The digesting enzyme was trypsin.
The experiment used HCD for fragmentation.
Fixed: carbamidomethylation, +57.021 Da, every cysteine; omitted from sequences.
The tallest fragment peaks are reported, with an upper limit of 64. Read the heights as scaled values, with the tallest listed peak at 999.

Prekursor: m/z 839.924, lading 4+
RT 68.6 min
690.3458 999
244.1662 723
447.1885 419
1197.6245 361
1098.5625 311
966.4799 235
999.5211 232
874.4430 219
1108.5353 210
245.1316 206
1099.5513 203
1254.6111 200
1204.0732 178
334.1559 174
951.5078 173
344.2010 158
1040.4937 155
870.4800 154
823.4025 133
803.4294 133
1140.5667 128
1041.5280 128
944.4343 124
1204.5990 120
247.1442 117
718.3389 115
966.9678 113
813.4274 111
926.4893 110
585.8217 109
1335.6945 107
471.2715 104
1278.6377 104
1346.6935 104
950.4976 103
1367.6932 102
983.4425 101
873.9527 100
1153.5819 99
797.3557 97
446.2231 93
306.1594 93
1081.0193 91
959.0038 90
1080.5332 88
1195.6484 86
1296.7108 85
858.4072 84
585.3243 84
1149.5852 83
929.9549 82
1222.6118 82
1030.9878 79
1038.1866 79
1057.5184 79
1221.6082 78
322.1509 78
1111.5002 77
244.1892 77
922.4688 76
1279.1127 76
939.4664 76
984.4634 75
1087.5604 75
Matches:
1. FVTQLHSLDGVVEGQPSHFEAQFIPFSDPK, fairly confident
Elemental formula: C155H226N38O46; Calculated monoisotopic mass: 3355.6513 Da; Bonds covered: 14 of 29; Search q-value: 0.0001; Order not shown by the fragments: F1-V2, T3-S7, L8-D9, E13-H18, A21-Q22, P25-F26, S27-D28, P29-K30
Peak identities:
690.3458 999 (y6+)
244.1662 723 (y2+)
447.1885 419 (PFSD internal)
1197.6245 361 (b11+)
1098.5625 311 (b10+)
966.4799 235 (b18++)
999.5211 232 (?)
874.4430 219 (?)
1108.5353 210 (?)
245.1316 206 (?)
1099.5513 203 (?)
1254.6111 200 (?)
1204.0732 178 (b22++)
334.1559 174 (?)
951.5078 173 (?)
344.2010 158 (?)
1040.4937 155 (?)
870.4800 154 (?)
823.4025 133 (?)
803.4294 133 (y7+)
1140.5667 128 (?)
1041.5280 128 (b9+)
944.4343 124 (?)
1204.5990 120 (?)
247.1442 117 (b2+)
718.3389 115 (?)
966.9678 113 (?)
813.4274 111 (b7+)
926.4893 110 (?)
585.8217 109 (?)
1335.6945 107 (?)
471.2715 104 (?)
1278.6377 104 (y11+)
1346.6935 104 (?)
950.4976 103 (y8+)
1367.6932 102 (?)
983.4425 101 (?)
873.9527 100 (?)
1153.5819 99 (?)
797.3557 97 (?)
446.2231 93 (y4+)
306.1594 93 (?)
1081.0193 91 (?)
959.0038 90 (?)
1080.5332 88 (y19++)
1195.6484 86 (?)
1296.7108 85 (b12+)
858.4072 84 (?)
585.3243 84 (?)
1149.5852 83 (y10+)
929.9549 82 (?)
1222.6118 82 (?)
1030.9878 79 (y18++)
1038.1866 79 (?)
1057.5184 79 (?)
1221.6082 78 (?)
322.1509 78 (PSH internal)
1111.5002 77 (?)
244.1892 77 (?)
922.4688 76 (?)
1279.1127 76 (?)
939.4664 76 (?)
984.4634 75 (?)
1087.5604 75 (?)